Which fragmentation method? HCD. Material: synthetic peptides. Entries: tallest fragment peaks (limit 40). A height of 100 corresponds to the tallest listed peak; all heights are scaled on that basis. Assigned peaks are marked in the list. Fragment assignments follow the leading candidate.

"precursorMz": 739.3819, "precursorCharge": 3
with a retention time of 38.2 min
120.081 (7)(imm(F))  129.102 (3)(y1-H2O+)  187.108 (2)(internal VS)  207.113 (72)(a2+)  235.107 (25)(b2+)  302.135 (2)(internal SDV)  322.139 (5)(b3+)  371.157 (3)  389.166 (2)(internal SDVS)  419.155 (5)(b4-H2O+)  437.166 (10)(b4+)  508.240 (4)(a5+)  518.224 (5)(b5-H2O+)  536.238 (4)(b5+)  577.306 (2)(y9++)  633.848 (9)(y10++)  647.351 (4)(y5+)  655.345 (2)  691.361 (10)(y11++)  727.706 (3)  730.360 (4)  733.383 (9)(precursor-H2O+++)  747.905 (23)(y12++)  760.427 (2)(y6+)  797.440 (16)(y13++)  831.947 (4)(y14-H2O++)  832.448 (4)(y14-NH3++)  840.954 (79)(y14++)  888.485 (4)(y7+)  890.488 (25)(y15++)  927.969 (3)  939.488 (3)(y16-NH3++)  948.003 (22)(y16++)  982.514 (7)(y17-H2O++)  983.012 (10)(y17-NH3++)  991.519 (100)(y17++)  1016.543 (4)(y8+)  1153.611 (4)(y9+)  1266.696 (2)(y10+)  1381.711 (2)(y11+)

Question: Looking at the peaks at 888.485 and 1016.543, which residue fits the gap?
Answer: The residue mass of glutamine (Q) is 128.059, which matches the gap of 128.058.

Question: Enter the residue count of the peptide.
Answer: A total of 19 residues.

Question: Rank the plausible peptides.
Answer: SFSDVSVLDLHQQLQSREK 99%

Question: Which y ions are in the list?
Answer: y5, y6, y7, y8, y9, y10, y11, y12, y13, y14, y15, y16 and y17.

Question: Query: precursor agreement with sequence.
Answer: Calculated m/z 739.3817 implies an error of +0.3 ppm.

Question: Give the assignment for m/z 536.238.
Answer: The signal at m/z 536.238 is annotated b5+: the first 5 residues (SFSDV), charge 1+.